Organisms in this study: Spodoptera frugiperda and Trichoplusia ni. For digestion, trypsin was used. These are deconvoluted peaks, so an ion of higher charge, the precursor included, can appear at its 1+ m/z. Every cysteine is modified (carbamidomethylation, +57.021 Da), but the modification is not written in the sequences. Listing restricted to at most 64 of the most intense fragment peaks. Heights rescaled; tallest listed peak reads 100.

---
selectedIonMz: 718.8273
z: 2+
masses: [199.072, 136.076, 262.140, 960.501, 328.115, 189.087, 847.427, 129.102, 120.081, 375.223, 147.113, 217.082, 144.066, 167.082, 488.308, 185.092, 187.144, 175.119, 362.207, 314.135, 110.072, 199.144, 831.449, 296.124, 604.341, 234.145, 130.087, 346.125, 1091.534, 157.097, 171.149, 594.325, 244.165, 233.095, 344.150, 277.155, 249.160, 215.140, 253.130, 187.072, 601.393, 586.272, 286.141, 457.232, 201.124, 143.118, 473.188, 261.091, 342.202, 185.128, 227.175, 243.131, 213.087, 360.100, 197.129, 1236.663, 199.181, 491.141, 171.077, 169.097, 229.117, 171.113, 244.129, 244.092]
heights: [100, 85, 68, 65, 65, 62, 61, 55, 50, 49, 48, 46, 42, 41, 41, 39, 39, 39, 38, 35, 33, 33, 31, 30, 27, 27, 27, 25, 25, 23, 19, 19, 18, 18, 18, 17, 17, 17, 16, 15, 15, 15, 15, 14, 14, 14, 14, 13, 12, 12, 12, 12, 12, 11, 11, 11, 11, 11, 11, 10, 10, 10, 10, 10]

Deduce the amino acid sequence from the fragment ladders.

The precursor, m/z 718.8273 with charge state 2+, has neutral mass 1435.640 Da.

In the y series, reading runs from the C-terminus and begins at water plus a proton (19.018):
y1 147.113: +128.095 = K
y2 262.140: +115.027 = D
y3 375.223: +113.083 = L/I
y4 488.308: +113.085 = L/I
y5 601.393: +113.085 = L/I
y7 831.449: +230.056 = maybe D + D
y9 1091.534: +260.085 = a gap consistent with E + M
Last y ion to whole peptide (MH+): 345.11 = a stretch that the mass alone does not identify

b series, reading in from the N-terminus, initial value a proton (1.007):
b2 217.082: +216.075 = a gap consistent with D + T, or E + S
b3 346.125: +129.043 = E

Together the steps give [216.075]E[260.085][230.056]LLLDK, with each open stretch written as its mass. L stands for leucine or isoleucine, which have the same mass.

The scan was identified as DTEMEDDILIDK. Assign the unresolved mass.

216.075 Da is DT, whose residues add up to 216.075.
260.085 Da is ME, whose residues add up to 260.083.
230.056 Da is DD, whose residues add up to 230.054.
Calculated mass 1435.639 Da; observed 1435.640 Da.

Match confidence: 0.99
Assignments: 199.072 [b2-H2O] | 262.140 [y2] | 328.115 [b3-H2O] | 189.087 [a2] | 129.102 [y1-H2O] | 375.223 [y3] | 147.113 [y1] | 217.082 [b2] | 488.308 [y4] | 831.449 [y7] | 130.087 [y1-NH3] | 346.125 [b3] | 1091.534 [y9] | 601.393 [y5] | 457.232 [internal-DDIL] | 473.188 [internal-EDDI] | 342.202 [internal-DIL] | 491.141 [internal-MEDD] | 244.129 [y2-H2O]